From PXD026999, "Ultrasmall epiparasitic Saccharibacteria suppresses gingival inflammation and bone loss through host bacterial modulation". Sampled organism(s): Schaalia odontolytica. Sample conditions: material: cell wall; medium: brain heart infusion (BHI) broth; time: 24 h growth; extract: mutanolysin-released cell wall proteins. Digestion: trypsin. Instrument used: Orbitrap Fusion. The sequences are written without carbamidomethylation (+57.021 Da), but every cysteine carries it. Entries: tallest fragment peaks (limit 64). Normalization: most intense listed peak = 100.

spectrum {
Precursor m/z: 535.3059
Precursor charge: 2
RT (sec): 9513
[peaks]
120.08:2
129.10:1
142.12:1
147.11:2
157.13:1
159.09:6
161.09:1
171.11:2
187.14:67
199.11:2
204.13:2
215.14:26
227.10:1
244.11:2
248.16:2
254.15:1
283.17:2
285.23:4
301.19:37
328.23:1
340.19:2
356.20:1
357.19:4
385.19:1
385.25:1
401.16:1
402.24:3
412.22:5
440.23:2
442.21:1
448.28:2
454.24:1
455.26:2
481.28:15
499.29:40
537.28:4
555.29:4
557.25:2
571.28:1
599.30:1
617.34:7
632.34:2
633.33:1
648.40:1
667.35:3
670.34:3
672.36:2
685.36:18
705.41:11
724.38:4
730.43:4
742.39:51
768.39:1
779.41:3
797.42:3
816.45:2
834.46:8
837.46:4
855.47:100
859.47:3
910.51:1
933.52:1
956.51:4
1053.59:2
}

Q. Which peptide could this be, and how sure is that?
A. TIIGWPTPGK
Estimated confidence: firm, 99%
Close rivals: none found

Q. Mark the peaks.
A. 147.11 is y1+; 204.13 is y2+; 301.19 is y3+; 402.24 is y4+; 499.29 is y5+; 685.36 is y6+; 742.39 is y7+; 855.47 is y8+; 215.14 is b2+; 328.23 is b3+; 129.10 is y1-H2O+; 283.17 is y3-H2O+; 481.28 is y5-H2O+; 667.35 is y6-H2O+; 724.38 is y7-H2O+; 837.46 is y8-H2O+; 187.14 is a2+; 171.11 is int(IG); 199.11 is int(PT); 244.11 is int(GW); 357.19 is int(IGW); 442.21 is int(GWPT); 159.09 is Imm-W

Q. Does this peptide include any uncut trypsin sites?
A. There are none.

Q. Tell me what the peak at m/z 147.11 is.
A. For m/z 147.11, the assignment is y1+: the last residue (K), charge 1+.